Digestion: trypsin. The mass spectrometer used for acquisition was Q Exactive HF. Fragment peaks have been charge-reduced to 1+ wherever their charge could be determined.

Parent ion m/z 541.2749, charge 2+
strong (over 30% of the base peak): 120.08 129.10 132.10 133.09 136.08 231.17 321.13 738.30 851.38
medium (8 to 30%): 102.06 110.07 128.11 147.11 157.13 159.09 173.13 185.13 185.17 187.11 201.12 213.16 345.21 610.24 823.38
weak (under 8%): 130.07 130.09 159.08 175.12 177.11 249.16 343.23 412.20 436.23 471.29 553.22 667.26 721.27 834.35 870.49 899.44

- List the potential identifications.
  NDWHGGAIVL
Conf.: high, 99%

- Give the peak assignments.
  110.07 -> immonium H, 132.10 -> y1, 157.13 -> internal AI-CO, 159.09 -> immonium W, 185.13 -> internal AI, 213.16 -> y2-H2O, 231.17 -> y2, 553.22 -> b4, 610.24 -> b5, 667.26 -> b6, 721.27 -> b7-NH3, 738.30 -> b7, 823.38 -> a8, 834.35 -> b8-NH3, 851.38 -> b8

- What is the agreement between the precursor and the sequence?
  The theoretical value, m/z 541.2749, yields a relative error of 0.0 ppm.